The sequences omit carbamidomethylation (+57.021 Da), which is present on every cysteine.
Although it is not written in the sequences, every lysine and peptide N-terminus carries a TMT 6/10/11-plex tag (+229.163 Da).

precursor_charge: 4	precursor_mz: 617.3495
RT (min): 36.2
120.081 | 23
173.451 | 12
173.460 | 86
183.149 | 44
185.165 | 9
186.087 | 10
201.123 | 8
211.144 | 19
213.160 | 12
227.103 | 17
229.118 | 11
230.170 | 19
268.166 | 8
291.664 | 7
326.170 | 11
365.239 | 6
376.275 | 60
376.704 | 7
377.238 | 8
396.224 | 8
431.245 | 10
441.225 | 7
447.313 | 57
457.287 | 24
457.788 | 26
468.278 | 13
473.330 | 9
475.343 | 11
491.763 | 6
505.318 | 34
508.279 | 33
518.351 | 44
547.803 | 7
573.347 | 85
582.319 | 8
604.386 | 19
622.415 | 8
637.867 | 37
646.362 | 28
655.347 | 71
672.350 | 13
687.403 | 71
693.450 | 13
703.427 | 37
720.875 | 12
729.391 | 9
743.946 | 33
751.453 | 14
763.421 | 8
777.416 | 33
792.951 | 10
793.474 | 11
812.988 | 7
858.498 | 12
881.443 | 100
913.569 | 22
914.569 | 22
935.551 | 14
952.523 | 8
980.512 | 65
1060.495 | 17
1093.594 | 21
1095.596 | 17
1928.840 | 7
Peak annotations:
881.443 b5
655.347 b3
687.403 y11^2
980.512 b6
376.275 y1
447.313 y2
183.149 internal PI-28
518.351 y3
637.867 y10^2
703.427 y5
505.318 y8-17^2
743.946 y12^2
508.279 b2
457.788 y7^2 iso1
457.287 y7^2
120.081 F immonium
914.569 y7 iso1
913.569 y7
1093.594 b7
230.170 cleaved tag
211.144 internal PI
227.103 internal PE
213.160 internal VI
793.474 y13^2
326.170 internal PEV
229.118 internal EV
186.087 internal GQ
185.165 internal VI-28
396.224 internal PIGQ
952.523 a6
268.166 internal PIG
201.123 internal EV-28
377.238 b1
Proposed sequence: FMFPEVIVEPIPIGQAAK and a sodium ion in place of a proton (+21.982 Da), position not fixed by the fragments, 90%
Protein: Nucleoside diphosphate kinase homolog 5 (NME5, P56597) | Residues: 141-158 | Taxon: Homo sapiens | Observed mass: 2465.369 Da

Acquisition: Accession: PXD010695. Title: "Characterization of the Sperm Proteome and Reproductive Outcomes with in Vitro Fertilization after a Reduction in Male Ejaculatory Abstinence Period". The sample comes from Homo sapiens. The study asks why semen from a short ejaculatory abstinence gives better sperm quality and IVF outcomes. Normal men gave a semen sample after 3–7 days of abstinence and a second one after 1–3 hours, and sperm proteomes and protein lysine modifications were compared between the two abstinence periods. Sample details: material: sperm from semen; clinical group: normal. The digest was prepared with trypsin. How were the spectra acquired? On Orbitrap Fusion, using HCD.